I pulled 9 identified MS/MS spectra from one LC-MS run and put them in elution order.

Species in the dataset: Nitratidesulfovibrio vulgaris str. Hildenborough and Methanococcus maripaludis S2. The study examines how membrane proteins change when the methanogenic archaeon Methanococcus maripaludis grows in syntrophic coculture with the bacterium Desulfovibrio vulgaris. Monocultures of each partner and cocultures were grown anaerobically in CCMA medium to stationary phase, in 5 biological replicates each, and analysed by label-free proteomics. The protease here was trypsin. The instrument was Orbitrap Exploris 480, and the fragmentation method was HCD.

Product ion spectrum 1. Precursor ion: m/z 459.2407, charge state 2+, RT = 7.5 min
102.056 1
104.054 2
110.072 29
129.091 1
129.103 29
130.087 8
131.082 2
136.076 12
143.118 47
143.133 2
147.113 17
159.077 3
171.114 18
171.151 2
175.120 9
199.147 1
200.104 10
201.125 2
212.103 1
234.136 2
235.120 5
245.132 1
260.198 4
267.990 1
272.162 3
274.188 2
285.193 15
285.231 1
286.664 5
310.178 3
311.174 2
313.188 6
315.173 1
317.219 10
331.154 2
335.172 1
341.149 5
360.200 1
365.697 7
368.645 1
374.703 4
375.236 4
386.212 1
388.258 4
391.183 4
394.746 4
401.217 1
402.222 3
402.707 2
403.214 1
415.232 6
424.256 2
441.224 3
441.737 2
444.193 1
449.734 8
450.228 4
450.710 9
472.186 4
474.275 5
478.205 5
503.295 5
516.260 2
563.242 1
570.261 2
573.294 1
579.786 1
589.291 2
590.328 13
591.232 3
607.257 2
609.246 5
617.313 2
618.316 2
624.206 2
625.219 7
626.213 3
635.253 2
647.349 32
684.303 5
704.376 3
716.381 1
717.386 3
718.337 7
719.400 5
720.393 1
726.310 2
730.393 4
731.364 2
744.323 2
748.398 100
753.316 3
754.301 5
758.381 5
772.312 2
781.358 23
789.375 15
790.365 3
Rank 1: KAEDGLER, 0.90
Assignments:
102.056,imm. E
175.120,y1
311.174,b3-H2O
450.228,prec-H2O 2+
474.275,y4
589.291,y5
718.337,y6
789.375,y7
Another precursor seems to contribute: HPNEMYK [z=2] - y1 147.113, b2 235.120, y2 310.178, b4 478.205, y4 570.261, b5 609.246, y5 684.303, b6 772.312, y6 781.358

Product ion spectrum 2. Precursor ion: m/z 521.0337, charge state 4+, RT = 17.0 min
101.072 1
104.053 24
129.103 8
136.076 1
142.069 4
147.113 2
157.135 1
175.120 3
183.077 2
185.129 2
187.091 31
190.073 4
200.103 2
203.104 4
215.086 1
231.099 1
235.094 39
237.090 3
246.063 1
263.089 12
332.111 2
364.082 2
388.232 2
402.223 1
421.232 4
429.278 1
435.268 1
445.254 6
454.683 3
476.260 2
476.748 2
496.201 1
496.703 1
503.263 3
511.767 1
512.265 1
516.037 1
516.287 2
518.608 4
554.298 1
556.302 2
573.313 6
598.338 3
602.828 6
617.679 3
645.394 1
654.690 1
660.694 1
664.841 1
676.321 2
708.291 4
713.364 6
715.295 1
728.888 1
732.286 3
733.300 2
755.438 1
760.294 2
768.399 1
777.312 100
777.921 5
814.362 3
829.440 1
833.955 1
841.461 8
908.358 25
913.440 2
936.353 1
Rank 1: TEALLPKEEQIPREHYK, 0.90
Assignments:
101.072,imm. Q
129.103,y1-H2O
136.076,imm. Y
147.113,y1
203.104,a2
231.099,b2
518.608,y12 3+
556.302,y13 3+
617.679,y15 3+
660.694,y16 3+
664.841,y10 2+
728.888,y11 2+
768.399,y12-H2O 2+
829.440,y6
833.955,y13 2+

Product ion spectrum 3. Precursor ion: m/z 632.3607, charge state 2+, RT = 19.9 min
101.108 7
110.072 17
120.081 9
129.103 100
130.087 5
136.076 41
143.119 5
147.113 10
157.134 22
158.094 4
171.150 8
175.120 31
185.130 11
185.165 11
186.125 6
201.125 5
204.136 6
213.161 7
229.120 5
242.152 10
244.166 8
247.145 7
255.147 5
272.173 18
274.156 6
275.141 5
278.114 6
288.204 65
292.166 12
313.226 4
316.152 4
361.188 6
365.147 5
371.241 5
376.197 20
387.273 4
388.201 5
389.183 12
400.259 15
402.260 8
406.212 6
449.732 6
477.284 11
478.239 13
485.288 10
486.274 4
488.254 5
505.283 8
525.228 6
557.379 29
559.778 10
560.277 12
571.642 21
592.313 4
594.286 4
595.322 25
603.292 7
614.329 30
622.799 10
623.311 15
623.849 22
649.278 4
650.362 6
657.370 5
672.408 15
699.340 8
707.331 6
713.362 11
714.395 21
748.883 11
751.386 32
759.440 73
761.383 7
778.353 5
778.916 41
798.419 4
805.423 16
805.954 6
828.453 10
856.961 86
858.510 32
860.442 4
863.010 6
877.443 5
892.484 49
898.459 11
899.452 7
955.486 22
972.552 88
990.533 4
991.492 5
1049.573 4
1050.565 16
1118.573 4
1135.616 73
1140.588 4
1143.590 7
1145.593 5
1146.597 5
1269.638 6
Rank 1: KYNVSDAVLVR, 0.99
Assignments:
101.108,a1
136.076,imm. Y
158.094,y1-NH3
175.120,y1
274.156,b2-H2O
275.141,b2-NH3
292.166,b2
387.273,y3
388.201,b3-H2O
389.183,b3-NH3
406.212,b3
477.284,a4
488.254,b4-NH3
505.283,b4
557.379,y5
592.313,b5
623.849,prec-NH3 2+
672.408,y6
707.331,b6
759.440,y7
858.510,y8
877.443,b8
972.552,y9
990.533,b9
1135.616,y10

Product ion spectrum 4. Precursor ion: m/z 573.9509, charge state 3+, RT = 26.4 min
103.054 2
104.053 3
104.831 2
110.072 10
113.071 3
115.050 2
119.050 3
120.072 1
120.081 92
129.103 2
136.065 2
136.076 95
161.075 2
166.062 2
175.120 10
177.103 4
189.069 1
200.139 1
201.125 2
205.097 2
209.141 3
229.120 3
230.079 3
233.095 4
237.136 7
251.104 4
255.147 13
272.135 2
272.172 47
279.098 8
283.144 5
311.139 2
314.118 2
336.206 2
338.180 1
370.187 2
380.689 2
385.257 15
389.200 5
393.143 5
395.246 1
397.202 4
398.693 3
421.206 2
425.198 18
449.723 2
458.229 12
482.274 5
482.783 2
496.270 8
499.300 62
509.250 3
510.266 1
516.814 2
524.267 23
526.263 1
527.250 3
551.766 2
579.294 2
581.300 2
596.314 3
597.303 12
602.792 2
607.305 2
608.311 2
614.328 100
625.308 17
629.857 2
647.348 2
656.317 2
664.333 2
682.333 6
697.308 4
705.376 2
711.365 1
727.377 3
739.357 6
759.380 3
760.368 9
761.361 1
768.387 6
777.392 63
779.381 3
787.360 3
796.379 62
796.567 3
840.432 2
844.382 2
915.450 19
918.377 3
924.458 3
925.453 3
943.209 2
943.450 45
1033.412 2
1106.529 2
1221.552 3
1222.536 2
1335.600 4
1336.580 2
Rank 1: GMVHVTGGGFYDNIPR, 0.99
Assignments:
104.053,imm. M
110.072,imm. H
115.050,internal GG
120.081,imm. F
136.076,imm. Y
161.075,a2
175.120,y1
177.103,internal GF-CO
189.069,b2
201.125,internal VT
205.097,internal GF
209.141,internal VH-CO
230.079,internal DN
237.136,internal VH
251.104,internal YD-CO
255.147,y2-NH3
272.172,y2
279.098,internal YD
283.144,internal FY-CO
311.139,internal FY
336.206,internal VHV
380.689,y6-NH3 2+
385.257,y3
389.200,y6 2+
393.143,internal YDN
397.202,a4
398.693,b9 2+
425.198,b4
482.274,y4-NH3
496.270,a5
499.300,y4
524.267,b5
596.314,y5-H2O
597.303,y5-NH3
607.305,b6-H2O
614.328,y5
682.333,b7
711.365,a8
739.357,b8
759.380,y6-H2O
760.368,y6-NH3
768.387,a9
777.392,y6
796.379,b9
915.450,a10
924.458,y7
943.450,b10

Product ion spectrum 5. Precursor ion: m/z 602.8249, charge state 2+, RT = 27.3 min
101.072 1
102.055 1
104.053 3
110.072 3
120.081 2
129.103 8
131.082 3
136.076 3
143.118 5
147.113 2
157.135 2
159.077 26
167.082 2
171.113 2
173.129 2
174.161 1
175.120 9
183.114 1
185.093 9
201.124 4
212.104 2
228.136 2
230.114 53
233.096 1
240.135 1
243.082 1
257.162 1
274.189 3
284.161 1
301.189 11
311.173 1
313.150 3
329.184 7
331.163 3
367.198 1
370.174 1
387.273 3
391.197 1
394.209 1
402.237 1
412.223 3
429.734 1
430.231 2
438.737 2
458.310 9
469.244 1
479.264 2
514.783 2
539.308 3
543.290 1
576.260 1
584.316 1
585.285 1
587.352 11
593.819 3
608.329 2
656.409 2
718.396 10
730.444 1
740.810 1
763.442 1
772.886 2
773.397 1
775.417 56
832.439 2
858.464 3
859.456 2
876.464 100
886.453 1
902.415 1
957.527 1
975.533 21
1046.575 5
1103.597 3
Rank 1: TGAVTGMEALVR, 0.99
Assignments:
102.055,imm. E
104.053,imm. M
131.082,a2
143.118,internal AV-CO
159.077,b2
171.113,internal AV
173.129,internal VT-CO
175.120,y1
183.114,internal VT-H2O
201.124,internal VT
212.104,b3-H2O
228.136,internal GAV
230.114,b3
257.162,y2-NH3
274.189,y2
301.189,a4
311.173,b4-H2O
329.184,b4
387.273,y3
402.237,a5
412.223,b5-H2O
429.734,y8-H2O 2+
430.231,b5
438.737,y8 2+
458.310,y4
469.244,b6-H2O
479.264,y9-H2O 2+
514.783,y10-H2O 2+
543.290,y11-H2O 2+
587.352,y5
593.819,prec-H2O 2+
718.396,y6
775.417,y7
876.464,y8
957.527,y9-H2O
975.533,y9
1046.575,y10
1103.597,y11

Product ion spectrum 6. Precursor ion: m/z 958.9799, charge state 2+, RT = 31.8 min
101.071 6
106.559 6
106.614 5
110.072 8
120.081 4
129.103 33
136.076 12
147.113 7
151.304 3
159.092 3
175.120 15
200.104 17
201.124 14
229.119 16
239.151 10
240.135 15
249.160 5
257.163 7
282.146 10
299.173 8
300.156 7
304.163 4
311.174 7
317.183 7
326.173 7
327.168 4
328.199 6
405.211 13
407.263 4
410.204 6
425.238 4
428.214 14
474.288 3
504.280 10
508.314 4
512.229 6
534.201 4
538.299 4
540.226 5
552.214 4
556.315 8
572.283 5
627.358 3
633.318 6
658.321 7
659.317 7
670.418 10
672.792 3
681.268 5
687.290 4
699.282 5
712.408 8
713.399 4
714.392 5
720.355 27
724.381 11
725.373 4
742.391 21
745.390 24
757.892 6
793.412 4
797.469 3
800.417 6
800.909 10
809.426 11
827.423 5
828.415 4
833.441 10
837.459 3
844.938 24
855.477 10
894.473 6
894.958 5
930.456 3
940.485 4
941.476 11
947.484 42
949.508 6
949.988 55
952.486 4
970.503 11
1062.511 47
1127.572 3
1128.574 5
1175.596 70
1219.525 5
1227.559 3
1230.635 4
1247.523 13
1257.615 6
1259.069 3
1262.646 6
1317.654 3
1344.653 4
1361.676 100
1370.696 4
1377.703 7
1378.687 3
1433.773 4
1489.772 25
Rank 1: AMEAHFDTTGWPVEVVK, 0.90
Assignments:
110.072,imm. H
120.081,imm. F
129.103,y1-H2O
147.113,y1
159.092,imm. W
474.288,y4
512.229,a5
540.226,b5
670.418,y6
672.792,b12 2+
687.290,b6
757.892,y13 2+
793.412,y14 2+
1219.525,a11
1230.635,y11
1247.523,b11
1377.703,y12
Another precursor seems to contribute: EVAQKWLDNISEVTER [z=2] - y1 175.120, b2 229.119, b3 300.156, y2 304.163, y3 405.211, b4 428.214, y4 504.280, b5 556.315, y6 720.355, b6 742.391, y7 833.441, b7 855.477, y8 947.484, b8 970.503, y9 1062.511, y10 1175.596, y11 1361.676, y12 1489.772

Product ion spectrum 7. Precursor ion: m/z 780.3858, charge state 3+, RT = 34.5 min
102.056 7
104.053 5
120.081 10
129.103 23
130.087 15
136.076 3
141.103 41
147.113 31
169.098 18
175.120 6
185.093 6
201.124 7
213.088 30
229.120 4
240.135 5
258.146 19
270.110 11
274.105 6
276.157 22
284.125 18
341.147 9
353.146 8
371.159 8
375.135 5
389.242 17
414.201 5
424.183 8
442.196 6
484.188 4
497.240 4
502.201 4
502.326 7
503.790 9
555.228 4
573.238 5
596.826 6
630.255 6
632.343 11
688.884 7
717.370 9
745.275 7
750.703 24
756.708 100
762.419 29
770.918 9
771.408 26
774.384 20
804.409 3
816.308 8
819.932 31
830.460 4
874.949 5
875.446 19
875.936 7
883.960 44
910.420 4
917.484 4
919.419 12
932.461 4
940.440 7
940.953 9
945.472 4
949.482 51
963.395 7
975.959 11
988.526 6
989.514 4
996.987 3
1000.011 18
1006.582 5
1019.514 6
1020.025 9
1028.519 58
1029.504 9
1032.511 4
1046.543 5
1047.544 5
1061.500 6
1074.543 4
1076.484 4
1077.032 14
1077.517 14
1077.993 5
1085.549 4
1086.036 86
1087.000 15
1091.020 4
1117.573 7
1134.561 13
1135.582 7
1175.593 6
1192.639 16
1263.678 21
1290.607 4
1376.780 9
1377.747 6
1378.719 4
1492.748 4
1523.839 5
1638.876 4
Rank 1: APDGTMQDFLAGENRYALLEK, 0.99
Assignments:
102.056,imm. E
104.053,imm. M
120.081,imm. F
129.103,y1-H2O
130.087,y1-NH3
136.076,imm. Y
141.103,a2
147.113,y1
169.098,b2
185.093,internal PD-CO
213.088,internal PD
258.146,y2-H2O
270.110,internal PDG
274.105,internal DGT
276.157,y2
284.125,b3
341.147,b4
371.159,internal PDGT
375.135,internal MQD
389.242,y3
414.201,a5
424.183,b5-H2O
442.196,b5
502.201,internal PDGTM
502.326,y4
503.790,y8 2+
555.228,b6-H2O
573.238,b6
596.826,y10 2+
630.255,internal PDGTMQ
632.343,y11 2+
688.884,y12 2+
756.708,y20 3+
762.419,y13 2+
774.384,prec-H2O 3+
819.932,y14 2+
874.949,y15-H2O 2+
875.446,y15-NH3 2+
883.960,y15 2+
910.420,b17-H2O 2+
919.419,b17 2+
949.482,y16 2+
963.395,b9
975.959,b18 2+
1000.011,y17 2+
1006.582,y8
1019.514,y18-H2O 2+
1028.519,y18 2+
1032.511,b19 2+
1076.484,b10
1077.032,y19-H2O 2+
1077.517,y19-NH3 2+
1086.036,y19 2+
1134.561,y20 2+
1192.639,y10
1263.678,y11
1523.839,y13

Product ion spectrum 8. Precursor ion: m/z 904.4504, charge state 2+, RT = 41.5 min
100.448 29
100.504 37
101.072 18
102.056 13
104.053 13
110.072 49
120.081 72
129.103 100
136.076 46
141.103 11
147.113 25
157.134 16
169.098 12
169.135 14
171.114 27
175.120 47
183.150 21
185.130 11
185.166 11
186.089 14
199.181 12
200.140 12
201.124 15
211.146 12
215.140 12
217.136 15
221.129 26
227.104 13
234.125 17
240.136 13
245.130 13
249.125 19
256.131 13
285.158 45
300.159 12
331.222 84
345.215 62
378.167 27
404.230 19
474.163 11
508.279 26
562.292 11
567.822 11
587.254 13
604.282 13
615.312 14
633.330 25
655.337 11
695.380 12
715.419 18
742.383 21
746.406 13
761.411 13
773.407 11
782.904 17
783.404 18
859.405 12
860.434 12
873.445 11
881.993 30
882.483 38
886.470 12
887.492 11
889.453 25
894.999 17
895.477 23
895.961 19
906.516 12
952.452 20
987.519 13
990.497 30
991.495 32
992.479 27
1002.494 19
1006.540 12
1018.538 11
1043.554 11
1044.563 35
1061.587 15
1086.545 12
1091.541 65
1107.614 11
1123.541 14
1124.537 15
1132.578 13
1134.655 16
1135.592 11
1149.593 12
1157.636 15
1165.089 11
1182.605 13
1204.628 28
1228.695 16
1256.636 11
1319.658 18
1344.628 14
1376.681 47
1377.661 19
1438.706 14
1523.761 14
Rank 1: IGNFGDITTFSFYPTK, 0.99
Assignments:
120.081,imm. F
129.103,y1-H2O
136.076,imm. Y
147.113,y1
171.114,b2
285.158,b3
345.215,y3
508.279,y4
587.254,b6-NH3
604.282,b6
655.337,y5
742.383,y6
889.453,y7
990.497,y8
991.495,y8 13C
1091.541,y9
1204.628,y10
1319.658,y11
1376.681,y12
1523.761,y13
Another precursor seems to contribute: TFELAAIGAFQLVDRR [z=2] - y1 175.120, b2 249.125, y2 331.222, b3 378.167, b5 562.292, b6 633.330, y9 1061.587, b11 1149.593

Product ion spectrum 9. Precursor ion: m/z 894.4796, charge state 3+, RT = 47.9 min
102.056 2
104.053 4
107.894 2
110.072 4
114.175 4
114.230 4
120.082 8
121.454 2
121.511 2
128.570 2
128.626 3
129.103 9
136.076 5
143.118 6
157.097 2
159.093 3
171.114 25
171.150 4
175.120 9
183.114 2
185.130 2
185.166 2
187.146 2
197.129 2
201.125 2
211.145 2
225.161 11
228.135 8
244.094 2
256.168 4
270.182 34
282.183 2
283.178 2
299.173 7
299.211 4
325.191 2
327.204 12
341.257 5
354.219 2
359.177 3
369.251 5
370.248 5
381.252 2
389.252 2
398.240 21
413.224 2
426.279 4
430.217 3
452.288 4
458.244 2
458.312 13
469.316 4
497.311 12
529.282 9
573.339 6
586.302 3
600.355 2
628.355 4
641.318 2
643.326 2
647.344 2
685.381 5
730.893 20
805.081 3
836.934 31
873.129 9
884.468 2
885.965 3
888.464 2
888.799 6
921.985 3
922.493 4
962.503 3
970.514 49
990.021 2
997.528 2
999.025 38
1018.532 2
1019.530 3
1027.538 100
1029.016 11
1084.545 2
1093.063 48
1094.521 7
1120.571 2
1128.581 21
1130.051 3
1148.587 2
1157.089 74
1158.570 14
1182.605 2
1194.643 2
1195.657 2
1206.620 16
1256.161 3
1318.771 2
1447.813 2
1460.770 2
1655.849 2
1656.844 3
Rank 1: VAVVGAMGGPGLPDMMALLGRDDVLAR, 0.99
Assignments:
104.053,imm. M
129.103,internal VG-CO
143.118,a2
157.097,internal VG
171.114,b2
175.120,y1
185.130,internal AL
211.145,internal LP
228.135,internal VGA
256.168,internal VVG
270.182,b3
325.191,internal GPGL
327.204,internal AVVG
341.257,a4
359.177,internal VGAM
369.251,b4
426.279,b5
458.312,y4
469.316,a6
497.311,b6
573.339,y5
600.355,a7
628.355,b7
685.381,b8
730.893,y13 2+
836.934,y15 2+
884.468,y8-NH3
888.464,prec-H2O 3+
888.799,prec-NH3 3+
921.985,y17 2+
922.493,y17 2+ 13C
970.514,y18 2+
990.021,y19-H2O 2+
997.528,b21 2+
999.025,y19 2+
1018.532,y20-H2O 2+
1027.538,y20 2+
1084.545,y21-NH3 2+
1093.063,y21 2+
1128.581,y22 2+
1157.089,y23 2+
1206.620,y24 2+
1256.161,y25 2+
1460.770,y13
1655.849,y15-NH3
1656.844,y15-NH3 13C